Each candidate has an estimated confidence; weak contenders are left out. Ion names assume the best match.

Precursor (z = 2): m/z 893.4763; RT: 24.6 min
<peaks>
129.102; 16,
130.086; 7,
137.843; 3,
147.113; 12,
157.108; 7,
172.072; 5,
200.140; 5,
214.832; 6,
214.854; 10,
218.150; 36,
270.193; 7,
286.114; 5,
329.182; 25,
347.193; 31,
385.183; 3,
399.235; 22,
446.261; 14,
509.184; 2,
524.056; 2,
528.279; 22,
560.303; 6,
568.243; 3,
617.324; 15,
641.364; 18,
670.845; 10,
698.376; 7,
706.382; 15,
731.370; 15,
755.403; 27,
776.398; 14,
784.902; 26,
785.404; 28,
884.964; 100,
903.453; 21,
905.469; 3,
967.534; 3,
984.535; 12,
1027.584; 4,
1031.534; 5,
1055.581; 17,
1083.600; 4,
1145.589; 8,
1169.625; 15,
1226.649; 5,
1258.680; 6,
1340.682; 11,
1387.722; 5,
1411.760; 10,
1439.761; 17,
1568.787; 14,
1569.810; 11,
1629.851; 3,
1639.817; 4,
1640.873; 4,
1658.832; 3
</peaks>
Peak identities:
m/z 147.113: y1+ +K
m/z 218.150: y2+ +A
m/z 347.193: y3+ +E
m/z 446.261: y4+ +V
m/z 560.303: y5+ +N
m/z 617.324: y6+ +G
m/z 731.370: y7+ +N
m/z 903.453: y9+ +TA
m/z 1031.534: y10+ +K
m/z 1145.589: y11+ +N
m/z 1258.680: y12+ +L
m/z 1387.722: y13+ +E
m/z 1629.851: y15+ +IE
m/z 270.193: b2+ +RI
m/z 399.235: b3+ +E
m/z 528.279: b4+ +E
m/z 641.364: b5+ +L
m/z 755.403: b6+ +N
m/z 984.535: b8+ +KT
m/z 1055.581: b9+ +A
m/z 1169.625: b10+ +N
m/z 1226.649: b11+ +G
m/z 1340.682: b12+ +N
m/z 670.845: b12++
m/z 1439.761: b13+ +V
m/z 1568.787: b14+ +E
m/z 784.902: b14++
m/z 1639.817: b15+ +A
m/z 129.102: y1-H2O+
m/z 130.086: y1-NH3+
m/z 200.140: y2-H2O+
m/z 329.182: y3-H2O+
m/z 967.534: b8-NH3+
m/z 776.398: b14-NH3++
m/z 1027.584: a9+
m/z 1411.760: a13+
m/z 884.964: parent-NH3++
m/z 172.072: internal-NG
m/z 286.114: internal-NGN
m/z 385.183: internal-NGNV
m/z 785.404: b14++ 13C
Suggested sequence: RIEELNKTANGNVEAK
Est. probability: 0.99
Molecular formula: C74H128N24O27
Theoretical neutral mass: 1784.9381 Da
Mass error: -0.0 ppm
Share of listed intensity explained: 89%
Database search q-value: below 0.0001
Observed mass: 1784.938 Da

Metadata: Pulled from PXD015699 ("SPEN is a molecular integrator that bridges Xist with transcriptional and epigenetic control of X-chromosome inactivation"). Source organism: Mus musculus. Sample details: material: nuclear extract; extract: GFP-trap immunoprecipitate. Proteolysis was carried out with trypsin. Setup: Q Exactive HF-X, HCD.